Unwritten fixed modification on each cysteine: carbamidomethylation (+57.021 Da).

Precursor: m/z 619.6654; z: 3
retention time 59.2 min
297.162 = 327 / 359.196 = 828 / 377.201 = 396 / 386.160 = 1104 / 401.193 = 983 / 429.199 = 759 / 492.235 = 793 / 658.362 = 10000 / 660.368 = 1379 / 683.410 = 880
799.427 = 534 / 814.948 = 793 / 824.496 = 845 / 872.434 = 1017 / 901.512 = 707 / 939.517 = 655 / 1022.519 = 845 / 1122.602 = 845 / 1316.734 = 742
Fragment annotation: y3 377.201 | y4 492.235 | y12^2 658.362 | y15^2 814.948 | b4 429.199 | y3-H2O 359.196
Best candidate: IDEALPVVSEAKLDETK - fairly confident, 90%
PTMs: none
Elemental formula: C81H137N19O30
Monoisotopic mass: 1855.9779 Da
Precursor error: -1.9 ppm
Protein: Cytochrome c biogenesis protein, transmembrane region (Fjoh_2139, A5FHZ7)
Protein positions: 167-183
Species: Flavobacterium johnsoniae
Residues the ladder does not order: I1-D2, E3-A4, P6-L13, E15-K17

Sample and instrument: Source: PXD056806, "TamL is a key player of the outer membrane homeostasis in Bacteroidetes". Species: Flavobacterium johnsoniae. Recorded for this sample: medium: CYE medium. The protease used was trypsin. Note that the instrument was timsTOF Pro.